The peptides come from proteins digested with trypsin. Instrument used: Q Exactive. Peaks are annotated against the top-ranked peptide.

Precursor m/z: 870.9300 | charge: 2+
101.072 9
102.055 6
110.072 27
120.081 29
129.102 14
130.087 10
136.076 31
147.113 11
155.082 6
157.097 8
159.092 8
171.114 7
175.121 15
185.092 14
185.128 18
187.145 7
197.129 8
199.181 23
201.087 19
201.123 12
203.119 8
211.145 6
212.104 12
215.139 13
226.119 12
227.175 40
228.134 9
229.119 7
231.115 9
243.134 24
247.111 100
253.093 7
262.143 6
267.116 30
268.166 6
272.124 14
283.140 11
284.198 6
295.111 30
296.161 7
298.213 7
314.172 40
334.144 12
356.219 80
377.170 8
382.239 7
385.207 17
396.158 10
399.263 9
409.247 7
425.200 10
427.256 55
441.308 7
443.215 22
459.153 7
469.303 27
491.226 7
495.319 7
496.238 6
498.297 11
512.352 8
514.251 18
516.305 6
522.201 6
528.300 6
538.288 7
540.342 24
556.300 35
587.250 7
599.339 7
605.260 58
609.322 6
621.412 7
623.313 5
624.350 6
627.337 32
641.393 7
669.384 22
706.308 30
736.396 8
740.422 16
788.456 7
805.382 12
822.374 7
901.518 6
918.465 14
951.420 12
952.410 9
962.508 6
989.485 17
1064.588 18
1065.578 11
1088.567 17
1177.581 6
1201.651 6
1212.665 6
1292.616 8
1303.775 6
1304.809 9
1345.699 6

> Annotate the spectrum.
{"120.081": "immonium F", "129.102": "y1-18", "130.087": "y1-17", "147.113": "y1", "231.115": "b2-64", "262.143": "y2", "267.116": "a2", "284.198": "int IVA", "295.111": "b2", "377.170": "y3", "396.158": "b3", "459.153": "int PMDD", "522.201": "b5-18", "587.250": "y5-18", "605.260": "y5", "706.308": "y6", "805.382": "y7", "918.465": "y8", "989.485": "y9", "1088.567": "y10", "1201.651": "y11", "1345.699": "y13"}

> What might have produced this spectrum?
M(+15.99)FTGSIVALVTPMDDK - very strong, 99%

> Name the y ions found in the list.
y1, y2, y3, y5, y6, y7, y8, y9, y10, y11 and y13.